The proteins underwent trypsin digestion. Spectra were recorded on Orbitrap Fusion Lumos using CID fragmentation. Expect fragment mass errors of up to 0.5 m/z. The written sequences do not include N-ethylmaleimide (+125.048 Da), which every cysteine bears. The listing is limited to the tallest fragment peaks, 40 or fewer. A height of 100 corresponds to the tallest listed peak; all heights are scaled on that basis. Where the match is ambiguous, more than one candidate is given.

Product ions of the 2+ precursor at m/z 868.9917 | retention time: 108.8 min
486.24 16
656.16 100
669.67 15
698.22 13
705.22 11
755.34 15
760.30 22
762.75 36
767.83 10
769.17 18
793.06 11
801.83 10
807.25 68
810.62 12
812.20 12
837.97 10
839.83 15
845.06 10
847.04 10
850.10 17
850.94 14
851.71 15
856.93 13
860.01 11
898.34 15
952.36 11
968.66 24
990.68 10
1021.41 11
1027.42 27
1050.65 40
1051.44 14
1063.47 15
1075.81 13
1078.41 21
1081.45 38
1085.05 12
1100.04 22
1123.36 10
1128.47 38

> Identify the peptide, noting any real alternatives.
VLEGPITEEIPASILR
Confidence: 0.99

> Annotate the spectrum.
y6 at 656.16 | y7 at 769.17 | y8 at 898.34 | y9 at 1027.42 | y10 at 1128.47 | y13++ at 698.22 | y14++ at 762.75 | b10 at 1081.45 | b10-H2O at 1063.47 | p-H2O++ at 860.01

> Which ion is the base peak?
m/z: 656.16 | Ion: y6 | Description: the last 6 residues (PASILR), charge 1+

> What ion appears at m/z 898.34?
m/z 898.34 represents y8, namely the last 8 residues (EIPASILR), charge 1+.

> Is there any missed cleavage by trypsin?
Zero missed sites.

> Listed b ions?
b10.